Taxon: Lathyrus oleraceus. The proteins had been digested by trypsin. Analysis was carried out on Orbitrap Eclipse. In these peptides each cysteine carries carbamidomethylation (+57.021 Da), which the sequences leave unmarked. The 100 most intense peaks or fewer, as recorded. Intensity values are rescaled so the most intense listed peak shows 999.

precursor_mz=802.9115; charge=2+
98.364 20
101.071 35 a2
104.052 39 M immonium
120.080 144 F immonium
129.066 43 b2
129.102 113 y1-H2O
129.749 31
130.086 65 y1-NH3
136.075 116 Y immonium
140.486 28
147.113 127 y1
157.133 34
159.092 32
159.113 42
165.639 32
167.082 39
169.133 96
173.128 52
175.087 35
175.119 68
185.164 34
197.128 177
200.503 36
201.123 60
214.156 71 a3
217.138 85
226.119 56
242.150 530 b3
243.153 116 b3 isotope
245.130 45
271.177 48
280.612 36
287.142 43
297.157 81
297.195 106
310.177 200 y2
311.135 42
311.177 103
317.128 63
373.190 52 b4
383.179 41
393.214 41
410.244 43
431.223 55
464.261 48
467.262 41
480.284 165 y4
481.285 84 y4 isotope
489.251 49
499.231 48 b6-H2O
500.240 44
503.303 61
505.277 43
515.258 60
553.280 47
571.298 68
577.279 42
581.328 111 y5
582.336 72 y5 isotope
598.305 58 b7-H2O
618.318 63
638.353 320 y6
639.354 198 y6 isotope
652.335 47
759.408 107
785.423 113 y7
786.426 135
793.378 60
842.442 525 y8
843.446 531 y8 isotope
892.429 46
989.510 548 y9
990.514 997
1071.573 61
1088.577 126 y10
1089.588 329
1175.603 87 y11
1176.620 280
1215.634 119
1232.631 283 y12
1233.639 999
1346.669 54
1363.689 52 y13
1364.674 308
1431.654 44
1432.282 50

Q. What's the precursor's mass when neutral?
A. It comes to 1603.808 Da, via (m/z − 1.00728) × 2.

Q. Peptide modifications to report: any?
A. No modifications to list.

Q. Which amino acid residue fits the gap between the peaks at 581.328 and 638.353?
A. Between the peaks lies a gap of 57.025, matching glycine (G), for which the residue mass is 57.021.

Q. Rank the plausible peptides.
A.
#1 GALMGSVFGFGTGLYK (0.99)

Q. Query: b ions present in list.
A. b2, b3 and b4.